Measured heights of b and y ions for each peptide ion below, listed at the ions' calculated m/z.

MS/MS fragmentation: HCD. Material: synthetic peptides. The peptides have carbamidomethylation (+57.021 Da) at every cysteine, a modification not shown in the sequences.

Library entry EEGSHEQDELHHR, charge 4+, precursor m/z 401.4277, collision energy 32
- 156.5926 (5) <y2^2>
- 175.1190 (71) <y1>
- 225.1220 (62) <y3^2>
- 259.0925 (1) <b2>
- 281.6641 (27) <y4^2>
- 312.1779 (100) <y2>
- 346.1854 (12) <y5^2>
- 400.8550 (43) <y9^3>
- 403.6988 (9) <y6^2>
- 429.8657 (13) <y10^3>
- 448.8728 (25) <y11^3>
- 449.2368 (82) <y3>
- 467.7281 (5) <y7^2>
- 532.2494 (13) <y8^2>
- 562.3209 (20) <y4>
- 600.7789 (8) <y9^2>
- 644.2949 (1) <y10^2>
- 691.3634 (7) <y5>
- 806.3904 (9) <y6>
- 912.3330 (1) <b8>
- 934.4490 (3) <y7>
- 1063.4916 (1) <y8>

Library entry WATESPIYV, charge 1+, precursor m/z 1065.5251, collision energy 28
- 258.1237 (11) <b2>
- 281.1496 (35) <y2>
- 359.1714 (12) <b3>
- 491.2864 (100) <y4>
- 575.2460 (16) <b5>
- 578.3184 (34) <y5>
- 672.2988 (12) <b6>
- 785.3828 (22) <b7>
- 948.4462 (29) <b8>

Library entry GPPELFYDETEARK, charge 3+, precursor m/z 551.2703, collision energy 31
- 147.1128 (11) <y1>
- 155.0815 (22) <b2>
- 252.1343 (2) <b3>
- 302.6743 (2) <y5^2>
- 367.1956 (2) <y6^2>
- 374.2510 (4) <y3>
- 494.2609 (6) <b5>
- 503.2936 (3) <y4>
- 506.2407 (2) <y8^2>
- 579.7749 (7) <y9^2>
- 604.3413 (8) <y5>
- 636.3170 (12) <y10^2>
- 700.8383 (11) <y11^2>
- 733.3839 (9) <y6>
- 749.3646 (100) <y12^2>
- 848.4108 (12) <y7>
- 1011.4742 (10) <y8>
- 1158.5426 (11) <y9>
- 1271.6266 (5) <y10>

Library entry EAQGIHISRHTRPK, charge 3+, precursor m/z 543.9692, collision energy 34
- 201.0870 (6) <b2>
- 244.1656 (2) <y2>
- 329.1456 (3) <b3>
- 386.1670 (2) <b4>
- 441.2568 (13) <y7^2>
- 497.7989 (21) <y8^2>
- 566.3283 (69) <y9^2>
- 622.8704 (17) <y10^2>
- 638.3733 (4) <y5>
- 651.3811 (100) <y11^2>
- 715.4104 (52) <y12^2>
- 742.3975 (3) <b13^2>
- 750.9290 (9) <y13^2>

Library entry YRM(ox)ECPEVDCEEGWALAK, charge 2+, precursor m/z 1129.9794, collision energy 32
- 147.1128 (39) <y1>
- 218.1499 (100) <y2>
- 331.2340 (72) <y3>
- 402.2711 (72) <y4>
- 532.2475 (15) <y9^2>
- 588.3504 (15) <y5>
- 645.3719 (31) <y6>
- 756.2803 (38) <b5>
- 807.7971 (38) <b12^2>
- 836.3078 (21) <b13^2>
- 929.3475 (35) <b14^2>
- 964.8660 (58) <b15^2>
- 982.3757 (30) <b7>
- 1063.4877 (39) <y9>
- 1081.4441 (35) <b8>
- 1178.5146 (15) <y10>
- 1196.4711 (51) <b9>
- 1485.5443 (22) <b11>
- 1614.5869 (21) <b12>
- 1671.6084 (31) <b13>
- 1928.7249 (21) <b15>